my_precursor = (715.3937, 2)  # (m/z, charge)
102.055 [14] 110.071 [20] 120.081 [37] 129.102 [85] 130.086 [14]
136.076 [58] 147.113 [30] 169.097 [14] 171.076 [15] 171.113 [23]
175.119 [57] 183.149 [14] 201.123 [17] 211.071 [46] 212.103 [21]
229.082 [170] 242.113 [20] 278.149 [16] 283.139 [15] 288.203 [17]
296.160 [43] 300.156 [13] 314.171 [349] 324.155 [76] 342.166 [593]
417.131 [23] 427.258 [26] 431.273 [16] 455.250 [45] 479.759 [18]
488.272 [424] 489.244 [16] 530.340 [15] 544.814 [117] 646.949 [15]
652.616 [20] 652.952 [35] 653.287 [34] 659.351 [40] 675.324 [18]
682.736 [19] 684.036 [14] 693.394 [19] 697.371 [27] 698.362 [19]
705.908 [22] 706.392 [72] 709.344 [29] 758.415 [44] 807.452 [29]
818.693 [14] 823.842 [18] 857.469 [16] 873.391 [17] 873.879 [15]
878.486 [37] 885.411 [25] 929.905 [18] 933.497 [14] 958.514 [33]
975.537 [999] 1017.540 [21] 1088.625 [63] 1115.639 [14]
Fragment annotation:
175.119 y1
431.273 y3
530.340 y4
807.452 y6
878.486 y7
975.537 y8
488.272 y8²⁺
1088.625 y9
544.814 y9²⁺
229.082 b2
342.166 b3
455.250 b4
958.514 y8-NH3
479.759 y8-NH3²⁺
211.071 b2-H2O
324.155 b3-H2O
314.171 a3
427.258 a4
706.392 prec-H2O²⁺
169.097 int PA
171.113 int GI
283.139 int PAN
102.055 imm(E)
136.076 imm(Y)
Ranking:
1) [+42.0106]-EGIIPANYVQKR, 0.99
Chemical formula: C64H104N18O19
Explained intensity: 78%
Observed mass: 1428.773 Da

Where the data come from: The analysed material came from Homo sapiens. Sample conditions: material: cultured breast cancer cells. Proteins were subjected to digestion with trypsin. Ions fragmented via HCD.